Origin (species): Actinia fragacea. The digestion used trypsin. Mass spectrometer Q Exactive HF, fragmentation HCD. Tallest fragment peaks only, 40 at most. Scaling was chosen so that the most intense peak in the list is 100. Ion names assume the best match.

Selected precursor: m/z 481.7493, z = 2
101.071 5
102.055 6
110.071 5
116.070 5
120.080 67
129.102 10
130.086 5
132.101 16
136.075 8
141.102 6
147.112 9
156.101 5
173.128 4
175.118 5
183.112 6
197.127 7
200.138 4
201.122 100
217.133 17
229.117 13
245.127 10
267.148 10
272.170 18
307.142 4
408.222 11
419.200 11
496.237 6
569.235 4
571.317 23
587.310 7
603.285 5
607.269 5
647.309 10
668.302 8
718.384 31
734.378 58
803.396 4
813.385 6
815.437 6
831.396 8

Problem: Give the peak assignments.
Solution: 132.101 y_1 +L | 587.310 y_5 | 734.378 y_6 +F | 229.117 b_2 +DI | 647.309 b_5 +FRD | 831.396 b_7 +PS | 813.385 b_7-H2O | 201.122 a_2 | 803.396 a_7 | 419.200 int. FRD | 120.080 immonium F

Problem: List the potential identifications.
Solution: DIFRDPSL, probability 0.95

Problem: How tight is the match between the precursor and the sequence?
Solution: Since the calculated m/z is 481.7507, the error works out to -3.0 ppm.

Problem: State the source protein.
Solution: 60S ribosomal protein L27 (LOC116301138, A0A6P8IGQ3, Actinia tenebrosa), residues 99 to 106.

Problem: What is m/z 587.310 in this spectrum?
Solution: m/z 587.310 is due to y_5, that is, the last 5 residues (RDPSL), charge 1+.